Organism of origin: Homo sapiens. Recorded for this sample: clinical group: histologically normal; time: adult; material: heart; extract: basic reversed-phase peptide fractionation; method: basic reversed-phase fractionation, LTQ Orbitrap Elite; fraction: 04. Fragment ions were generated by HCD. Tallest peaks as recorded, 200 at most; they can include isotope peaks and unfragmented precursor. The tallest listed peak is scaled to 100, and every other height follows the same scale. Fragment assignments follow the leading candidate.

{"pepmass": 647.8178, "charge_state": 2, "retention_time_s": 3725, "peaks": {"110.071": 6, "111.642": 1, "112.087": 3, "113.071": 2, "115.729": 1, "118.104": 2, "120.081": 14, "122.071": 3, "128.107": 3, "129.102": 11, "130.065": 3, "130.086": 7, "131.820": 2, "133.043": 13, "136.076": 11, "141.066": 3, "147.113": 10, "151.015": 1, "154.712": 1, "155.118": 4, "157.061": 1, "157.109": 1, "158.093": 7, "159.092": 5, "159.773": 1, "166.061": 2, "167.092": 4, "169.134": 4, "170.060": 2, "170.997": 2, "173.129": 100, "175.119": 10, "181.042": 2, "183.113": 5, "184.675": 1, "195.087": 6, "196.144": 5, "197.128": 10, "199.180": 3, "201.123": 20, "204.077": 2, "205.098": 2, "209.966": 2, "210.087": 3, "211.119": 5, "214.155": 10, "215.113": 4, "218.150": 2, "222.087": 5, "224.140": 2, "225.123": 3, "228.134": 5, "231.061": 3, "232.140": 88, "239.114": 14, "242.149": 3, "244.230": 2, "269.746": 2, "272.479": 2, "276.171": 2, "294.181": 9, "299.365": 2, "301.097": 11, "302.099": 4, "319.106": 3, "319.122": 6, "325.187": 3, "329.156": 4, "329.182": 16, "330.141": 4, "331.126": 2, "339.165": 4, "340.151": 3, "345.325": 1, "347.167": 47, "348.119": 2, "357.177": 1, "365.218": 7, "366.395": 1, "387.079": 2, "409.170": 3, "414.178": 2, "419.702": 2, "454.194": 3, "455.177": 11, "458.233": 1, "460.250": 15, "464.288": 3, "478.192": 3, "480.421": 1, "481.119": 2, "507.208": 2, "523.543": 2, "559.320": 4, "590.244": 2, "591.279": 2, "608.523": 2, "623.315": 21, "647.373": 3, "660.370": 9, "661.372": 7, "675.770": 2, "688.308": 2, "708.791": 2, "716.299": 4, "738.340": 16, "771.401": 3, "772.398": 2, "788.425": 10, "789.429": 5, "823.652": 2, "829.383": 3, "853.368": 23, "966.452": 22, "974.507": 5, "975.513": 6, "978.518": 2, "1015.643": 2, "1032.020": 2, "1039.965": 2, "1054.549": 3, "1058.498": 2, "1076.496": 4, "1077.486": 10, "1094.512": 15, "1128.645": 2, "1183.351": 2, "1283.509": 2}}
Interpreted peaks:
175.119,y1 +R
232.140,y2 +G
347.167,y3 +N(+0.98)
460.250,y4 +L
623.315,y5 +Y
738.340,y6 +D
853.368,y7 +D
966.452,y8 +L
1094.512,y9 +Q
201.123,b2 +TV
329.182,b3 +Q
157.109,y1-H2O
158.093,y1-NH3
215.113,y2-NH3
329.156,y3-H2O
330.141,y3-NH3
1076.496,y9-H2O
1077.486,y9-NH3
183.113,b2-H2O
173.129,a2
214.155,QL-CO internal
228.134,VQ internal
231.061,DD internal
242.149,QL internal
357.177,QLD internal
507.208,LDDY internal
112.087,R-NH3 immonium
136.076,Y immonium
Best candidate: TVQLDDYLN(+0.98)GR - 0.99
PTMs: deamidation on N9
Elemental formula: C55H87N15O21
Mass error: +0.7 ppm
Share of listed intensity explained: 57%
Backbone bonds with an ion: 9 of 10
Protein: Gelsolin (GSN, P06396)
Location: 132-142
Taxon: Homo sapiens
Measured neutral mass: 1293.621 Da